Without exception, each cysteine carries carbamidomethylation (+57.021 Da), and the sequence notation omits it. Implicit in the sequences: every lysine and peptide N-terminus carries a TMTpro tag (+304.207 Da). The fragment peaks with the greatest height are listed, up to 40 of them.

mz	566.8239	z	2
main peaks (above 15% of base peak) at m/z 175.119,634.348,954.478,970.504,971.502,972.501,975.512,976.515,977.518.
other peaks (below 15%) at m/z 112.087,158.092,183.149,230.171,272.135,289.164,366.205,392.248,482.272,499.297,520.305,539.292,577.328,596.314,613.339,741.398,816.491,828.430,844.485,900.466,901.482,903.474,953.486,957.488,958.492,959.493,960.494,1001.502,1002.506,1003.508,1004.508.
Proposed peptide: SGAGGPLGGR 99%
Chemical formula: C41[13C]7H82N14[15N]2O15; Monoisotopic mass: 1131.6321 Da; Share of listed intensity explained: 23%; Bonds covered: 6 of 9; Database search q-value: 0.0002; Source protein: Prostate tumor-overexpressed gene 1 protein (PTOV1, Q86YD1); Precursor neutral mass: 1131.633 Da; Residues the ladder does not order: G2-A3, P6-L7
Peaks accounted for:
175.119: y_1+
289.164: y_3+
499.297: y_5+
613.339: y_7+
741.398: y_9+
392.248: b_1+
520.305: b_3+
577.328: b_4+
634.348: b_5+
844.485: b_7+
158.092: y_1-NH3+
272.135: y_3-NH3+
482.272: y_5-NH3+
539.292: y_6-NH3+
596.314: y_7-NH3+
816.491: a_7+
112.087: imm(R-NH3)

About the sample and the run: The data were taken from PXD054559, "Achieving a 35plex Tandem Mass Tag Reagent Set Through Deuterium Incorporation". Organism(s): Homo sapiens. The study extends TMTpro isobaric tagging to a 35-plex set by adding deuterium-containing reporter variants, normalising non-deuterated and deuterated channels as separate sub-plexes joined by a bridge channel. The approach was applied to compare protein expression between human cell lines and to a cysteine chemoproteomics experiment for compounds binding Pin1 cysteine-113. The sample: material: cells. The digest was prepared with trypsin. Note that fragmentation was by HCD.